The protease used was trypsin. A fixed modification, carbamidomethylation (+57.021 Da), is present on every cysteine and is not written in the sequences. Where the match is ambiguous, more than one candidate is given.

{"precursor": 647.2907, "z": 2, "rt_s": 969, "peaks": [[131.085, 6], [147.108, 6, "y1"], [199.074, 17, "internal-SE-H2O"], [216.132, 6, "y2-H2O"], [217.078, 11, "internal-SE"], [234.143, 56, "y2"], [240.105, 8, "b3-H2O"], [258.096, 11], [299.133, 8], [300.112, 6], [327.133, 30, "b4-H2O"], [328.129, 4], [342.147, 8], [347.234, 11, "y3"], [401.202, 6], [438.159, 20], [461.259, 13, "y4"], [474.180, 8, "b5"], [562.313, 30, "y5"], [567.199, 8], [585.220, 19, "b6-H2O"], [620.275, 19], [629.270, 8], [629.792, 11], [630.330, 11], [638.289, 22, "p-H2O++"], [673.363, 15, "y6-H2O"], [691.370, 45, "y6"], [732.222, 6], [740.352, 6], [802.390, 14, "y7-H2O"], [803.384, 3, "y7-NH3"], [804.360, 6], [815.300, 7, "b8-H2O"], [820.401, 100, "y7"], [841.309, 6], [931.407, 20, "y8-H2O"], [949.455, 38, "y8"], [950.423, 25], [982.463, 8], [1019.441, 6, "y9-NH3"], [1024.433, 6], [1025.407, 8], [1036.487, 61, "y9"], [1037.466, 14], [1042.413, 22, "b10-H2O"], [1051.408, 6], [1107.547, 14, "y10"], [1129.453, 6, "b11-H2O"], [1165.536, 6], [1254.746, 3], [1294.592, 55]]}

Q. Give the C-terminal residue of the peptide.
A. K (lysine).

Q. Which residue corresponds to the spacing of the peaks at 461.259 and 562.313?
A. The spacing comes out at 101.054. That corresponds to threonine (T), residue mass 101.048.

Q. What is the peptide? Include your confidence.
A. EGASEEETNLSK (99%)

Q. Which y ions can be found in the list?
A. y1, y2, y3, y4, y5, y6, y7, y8, y9 and y10.